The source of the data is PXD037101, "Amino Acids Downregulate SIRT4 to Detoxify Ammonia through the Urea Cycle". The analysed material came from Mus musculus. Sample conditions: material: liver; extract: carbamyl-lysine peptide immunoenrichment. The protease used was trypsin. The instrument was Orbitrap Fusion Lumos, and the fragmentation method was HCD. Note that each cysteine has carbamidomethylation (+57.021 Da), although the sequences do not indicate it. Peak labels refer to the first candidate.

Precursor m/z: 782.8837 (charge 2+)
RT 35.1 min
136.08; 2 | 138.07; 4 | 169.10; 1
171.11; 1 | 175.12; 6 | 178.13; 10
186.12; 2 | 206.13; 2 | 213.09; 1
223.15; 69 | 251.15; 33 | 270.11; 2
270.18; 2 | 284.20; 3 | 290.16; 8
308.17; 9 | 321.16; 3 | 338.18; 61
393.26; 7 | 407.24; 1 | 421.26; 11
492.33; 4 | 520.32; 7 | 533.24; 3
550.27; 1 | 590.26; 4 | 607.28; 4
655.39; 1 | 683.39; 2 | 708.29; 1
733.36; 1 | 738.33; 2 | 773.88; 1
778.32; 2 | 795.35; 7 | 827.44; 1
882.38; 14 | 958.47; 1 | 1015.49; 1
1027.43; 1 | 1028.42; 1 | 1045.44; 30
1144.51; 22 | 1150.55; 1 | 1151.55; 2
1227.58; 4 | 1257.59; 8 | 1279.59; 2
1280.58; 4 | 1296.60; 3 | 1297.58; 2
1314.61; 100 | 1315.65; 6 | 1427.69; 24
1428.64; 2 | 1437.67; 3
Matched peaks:
- y1 +R, 175.12
- y2 +Y, 338.18
- y4 +PD, 550.27
- y5 +G, 607.28
- y6 +M, 738.33
- y7 +G, 795.35
- y8 +S, 882.38
- y9 +Y, 1045.44
- y10 +V, 1144.51
- y11 +L, 1257.59
- y12 +G, 1314.61
- y13 +I, 1427.69
- b2 +HI, 251.15
- b3 +G, 308.17
- b4 +L, 421.26
- b5 +V, 520.32
- b6 +Y, 683.39
- b8 +SG, 827.44
- b9 +M, 958.47
- b12 +GPD, 1227.58
- y2-NH3, 321.16
- y4-NH3, 533.24
- y5-NH3, 590.26
- y7-NH3, 778.32
- y9-H2O, 1027.43
- y9-NH3, 1028.42
- y12-H2O, 1296.60
- y12-NH3, 1297.58
- b3-H2O, 290.16
- a2, 223.15
- a4, 393.26
- a5, 492.33
- a6, 655.39
- p-H2O 2+, 773.88
- int IG, 171.11
- int PD, 213.09
- int GPD, 270.11
- int GLV, 270.18
- int IGL, 284.20
- immonium Y, 136.08
Suggested sequence: HIGLVYSGMGPDYR (99%)
Formula: C70H105N19O20S
Error: +1.6 ppm
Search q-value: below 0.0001
Organism: Mus musculus
Stretches of unproven order: P11-D12